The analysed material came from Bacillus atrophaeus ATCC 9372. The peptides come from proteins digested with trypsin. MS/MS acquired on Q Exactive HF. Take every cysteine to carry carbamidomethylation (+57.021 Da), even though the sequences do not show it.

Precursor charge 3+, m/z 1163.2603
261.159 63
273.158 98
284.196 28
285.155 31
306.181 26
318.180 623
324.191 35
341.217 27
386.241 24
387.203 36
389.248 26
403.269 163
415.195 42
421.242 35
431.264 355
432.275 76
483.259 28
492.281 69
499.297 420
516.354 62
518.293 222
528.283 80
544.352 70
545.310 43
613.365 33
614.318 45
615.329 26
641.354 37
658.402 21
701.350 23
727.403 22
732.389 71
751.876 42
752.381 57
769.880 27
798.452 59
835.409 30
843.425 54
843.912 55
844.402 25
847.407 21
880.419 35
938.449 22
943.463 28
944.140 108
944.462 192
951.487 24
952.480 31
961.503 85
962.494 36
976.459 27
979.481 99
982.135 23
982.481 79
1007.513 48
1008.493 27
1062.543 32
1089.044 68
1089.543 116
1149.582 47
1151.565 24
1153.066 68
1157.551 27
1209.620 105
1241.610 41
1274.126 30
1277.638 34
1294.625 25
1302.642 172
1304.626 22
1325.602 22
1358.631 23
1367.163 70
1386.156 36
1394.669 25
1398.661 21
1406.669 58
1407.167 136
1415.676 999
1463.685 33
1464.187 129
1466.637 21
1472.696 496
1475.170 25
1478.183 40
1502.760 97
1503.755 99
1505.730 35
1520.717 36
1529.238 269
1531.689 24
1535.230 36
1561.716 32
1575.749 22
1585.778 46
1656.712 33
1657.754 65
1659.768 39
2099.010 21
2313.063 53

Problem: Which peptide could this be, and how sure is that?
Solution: GLFIINPEGELQYQTVFHNNIGRDVDETLR
How sure: near certain
Alternative assignments: n/a

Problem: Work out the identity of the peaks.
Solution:
261.16,int(LF)
285.16,int(NIG)
318.18,b3
341.22,int(IIN)
389.25,y3
403.27,a4
431.26,b4
516.35,a5
518.29,y4
544.35,b5
641.35,b6-17
658.40,b6
701.35,y12^2+
732.39,y6
769.88,y13^2+
843.43,y14^2+
847.41,y7
943.46,y16^2+
1007.51,y17^2+
1089.04,y18^2+
1089.54,y18^2+ M+1
1149.58,b20-17^2+
1153.07,y19^2+
1209.62,y20^2+
1274.13,y21^2+
1302.64,y22^2+
1358.63,y23-17^2+
1367.16,y23^2+
1406.67,y24-18^2+
1407.17,y24-17^2+
1415.68,y24^2+
1463.69,y25-18^2+
1464.19,y25-17^2+
1472.70,y25^2+
1520.72,y26-17^2+
1529.24,y26^2+
1585.78,y27^2+

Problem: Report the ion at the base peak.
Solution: The peak at m/z 1415.676 is y24^2+: the last 24 residues (PEGELQYQTVFHNNIGRDVDETLR), charge 2+.

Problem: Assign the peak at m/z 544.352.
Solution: That's b5 at m/z 544.352, in other words the first 5 residues (GLFII), charge 1+.

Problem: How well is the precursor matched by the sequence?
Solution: +1.7 ppm, based on a calculated m/z of 1163.2583.

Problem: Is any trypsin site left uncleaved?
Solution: After R23; 1 in total.